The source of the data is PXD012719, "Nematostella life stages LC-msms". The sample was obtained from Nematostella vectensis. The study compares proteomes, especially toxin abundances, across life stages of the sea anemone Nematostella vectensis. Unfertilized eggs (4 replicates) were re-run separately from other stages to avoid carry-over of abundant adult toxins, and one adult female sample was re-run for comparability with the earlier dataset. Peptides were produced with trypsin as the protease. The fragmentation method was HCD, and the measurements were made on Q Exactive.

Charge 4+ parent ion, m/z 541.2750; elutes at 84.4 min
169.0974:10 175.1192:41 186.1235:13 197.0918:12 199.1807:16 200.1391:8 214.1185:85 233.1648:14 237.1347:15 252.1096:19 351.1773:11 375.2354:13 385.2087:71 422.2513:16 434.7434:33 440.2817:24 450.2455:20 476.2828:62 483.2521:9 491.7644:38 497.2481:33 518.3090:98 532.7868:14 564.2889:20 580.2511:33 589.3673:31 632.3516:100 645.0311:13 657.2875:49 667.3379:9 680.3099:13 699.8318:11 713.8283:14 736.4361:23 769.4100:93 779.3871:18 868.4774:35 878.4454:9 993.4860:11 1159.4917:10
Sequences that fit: {"GGIDHPHIGC(+57.02)DPGIFITTVR": "90%"}
Modified residues: carbamidomethylation on C10
Calculated mass: 2161.0739 Da
Precursor mass error: -1.4 ppm
Explained intensity: 24%
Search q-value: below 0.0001
Precursor neutral mass: 2161.071 Da
Order taken from the database: G1-D11, P12-G13, T18-V19
Peak labels:
169.0974 10 ?
175.1192 41 y1
186.1235 13 ?
197.0918 12 ?
199.1807 16 ?
200.1391 8 a3
214.1185 85 ?
233.1648 14 ?
237.1347 15 ?
252.1096 19 ?
351.1773 11 ?
375.2354 13 y3
385.2087 71 ?
422.2513 16 ?
434.7434 33 ?
440.2817 24 ?
450.2455 20 ?
476.2828 62 y4
483.2521 9 ?
491.7644 38 ?
497.2481 33 ?
518.3090 98 ?
532.7868 14 ?
564.2889 20 ?
580.2511 33 b11^2
589.3673 31 y5
632.3516 100 ?
645.0311 13 ?
657.2875 49 b13^2
667.3379 9 ?
680.3099 13 ?
699.8318 11 ?
713.8283 14 b14^2
736.4361 23 y6
769.4100 93 ?
779.3871 18 ?
868.4774 35 ?
878.4454 9 ?
993.4860 11 ?
1159.4917 10 b11